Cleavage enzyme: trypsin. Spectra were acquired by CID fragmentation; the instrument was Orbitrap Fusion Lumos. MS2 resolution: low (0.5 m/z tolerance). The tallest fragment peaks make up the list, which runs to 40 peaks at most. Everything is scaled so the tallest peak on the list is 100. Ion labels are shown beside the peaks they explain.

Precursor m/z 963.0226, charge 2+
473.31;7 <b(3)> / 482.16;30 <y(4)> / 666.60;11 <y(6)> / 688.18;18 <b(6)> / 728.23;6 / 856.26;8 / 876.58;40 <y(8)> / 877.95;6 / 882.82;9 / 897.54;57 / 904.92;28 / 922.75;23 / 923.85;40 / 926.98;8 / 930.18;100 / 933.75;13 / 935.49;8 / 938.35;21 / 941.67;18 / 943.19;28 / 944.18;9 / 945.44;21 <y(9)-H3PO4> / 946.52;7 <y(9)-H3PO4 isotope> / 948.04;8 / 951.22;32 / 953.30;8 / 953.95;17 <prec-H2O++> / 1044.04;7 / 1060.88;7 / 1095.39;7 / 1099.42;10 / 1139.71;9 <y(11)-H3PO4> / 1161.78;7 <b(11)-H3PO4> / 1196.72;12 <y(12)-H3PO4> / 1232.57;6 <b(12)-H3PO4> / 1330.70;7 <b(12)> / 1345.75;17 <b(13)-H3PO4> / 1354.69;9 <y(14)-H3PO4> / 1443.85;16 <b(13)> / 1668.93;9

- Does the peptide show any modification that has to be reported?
  Yes, record a TMT 6/10/11-plex tag on the N-terminus and phosphorylation on S9.

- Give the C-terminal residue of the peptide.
  Arginine, written R.

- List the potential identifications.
    [TMT6plex]-SGVGTGPPS[Phospho]PIALPPLR: 90%
  [TMT6plex]-SGVGT[Phospho]GPPSPIALPPLR: 10%
The peaks do not settle the modification site.

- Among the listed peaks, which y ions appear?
  y4, y6 and y8.

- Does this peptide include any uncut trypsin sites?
  The peptide contains none.